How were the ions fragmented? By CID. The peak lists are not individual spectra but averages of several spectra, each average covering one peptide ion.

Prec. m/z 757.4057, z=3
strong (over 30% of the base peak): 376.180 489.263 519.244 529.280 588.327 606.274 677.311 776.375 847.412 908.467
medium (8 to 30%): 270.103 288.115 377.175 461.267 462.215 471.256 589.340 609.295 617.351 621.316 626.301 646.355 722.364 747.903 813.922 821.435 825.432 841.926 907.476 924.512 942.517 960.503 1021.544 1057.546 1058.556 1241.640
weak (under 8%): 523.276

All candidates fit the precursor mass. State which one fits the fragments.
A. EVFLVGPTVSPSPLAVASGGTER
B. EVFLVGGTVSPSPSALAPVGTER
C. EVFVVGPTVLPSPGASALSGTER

A.

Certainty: 99%
Fragment ions:
y7: 677.311
y6: 606.274
y8: 776.375
y9: 847.412
y5: 519.244
b4: 489.263
b3: 376.180
y11++: 529.280
b5: 588.327
y4: 462.215
y13: 1241.640
b9-H2O: 924.512
y18++: 841.926
b9: 942.517
a4: 461.267
b5 isotope: 589.340
y11 isotope: 1058.556
b4-H2O: 471.256
y10: 960.503
y13++: 621.316
int(GTE-H2O): 270.103
y11: 1057.546
y21++: 1021.544
int(GTE): 288.115
b8-H2O: 825.432